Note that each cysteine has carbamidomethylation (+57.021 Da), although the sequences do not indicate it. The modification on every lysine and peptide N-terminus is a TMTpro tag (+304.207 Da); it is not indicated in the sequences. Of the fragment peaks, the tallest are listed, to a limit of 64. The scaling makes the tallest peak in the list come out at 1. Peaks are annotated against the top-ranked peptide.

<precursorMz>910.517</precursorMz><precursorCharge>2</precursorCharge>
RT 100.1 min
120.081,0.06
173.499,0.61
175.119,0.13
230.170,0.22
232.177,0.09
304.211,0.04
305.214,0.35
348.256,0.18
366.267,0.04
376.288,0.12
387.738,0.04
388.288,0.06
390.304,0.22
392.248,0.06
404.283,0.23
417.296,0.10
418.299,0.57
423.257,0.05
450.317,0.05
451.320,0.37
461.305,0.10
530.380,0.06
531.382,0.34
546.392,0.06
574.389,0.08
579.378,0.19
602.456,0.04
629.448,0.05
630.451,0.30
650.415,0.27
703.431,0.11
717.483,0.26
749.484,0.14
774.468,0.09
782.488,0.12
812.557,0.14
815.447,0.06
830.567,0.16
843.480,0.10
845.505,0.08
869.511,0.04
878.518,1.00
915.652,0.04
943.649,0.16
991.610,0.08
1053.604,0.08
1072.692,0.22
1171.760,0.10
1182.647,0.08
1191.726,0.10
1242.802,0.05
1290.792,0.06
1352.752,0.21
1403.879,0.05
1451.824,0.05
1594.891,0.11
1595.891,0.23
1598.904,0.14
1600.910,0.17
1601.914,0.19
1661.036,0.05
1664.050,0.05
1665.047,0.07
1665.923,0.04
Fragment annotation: 175.119 y1; 305.214 intact tag; 376.288 a1; 404.283 b1; 461.305 b2; 546.392 a3; 574.389 b3; 703.431 b4; 774.468 b5; 782.488 y7-CH4SO; 845.505 b6; 878.518 precursor-CH4SO++; 1053.604 y10-CH4SO; 1182.647 y11-CH4SO; 1352.752 y13-CH4SO
Likeliest peptide: VGIEAAEM(+15.99)LLANLR
Conf.: 90%
Modified residues: oxidation on M8
Elemental formula: C73[13C]7H139N19[15N]2O24S
Theoretical neutral mass: 1819.0198 Da
Intensity explained: 29%
Bond coverage: 7 of 13
Protein match: RNA 3'-terminal phosphate cyclase (Rtca, A0A8I6AF49)
Species: Rattus norvegicus
Observed mass: 1819.019 Da
Apparently also in the isolation window: ILVSLIEVAQK (2+), giving 451.320 y1; 531.382 b2; 579.378 y2; 630.451 b3; 650.415 y3; 717.483 b4; 749.484 y4; 830.567 b5; 943.649 b6; 991.610 y6; 1072.692 b7; 1171.760 b8; 1191.726 y8; 1242.802 b9; 1290.792 y9; 1403.879 y10

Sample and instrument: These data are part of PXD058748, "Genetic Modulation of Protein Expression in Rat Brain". Organism: Rattus norvegicus. Sample conditions: material: whole brain. Digestion of the proteins employed trypsin. Spectra were acquired by HCD fragmentation; the instrument was Orbitrap Fusion.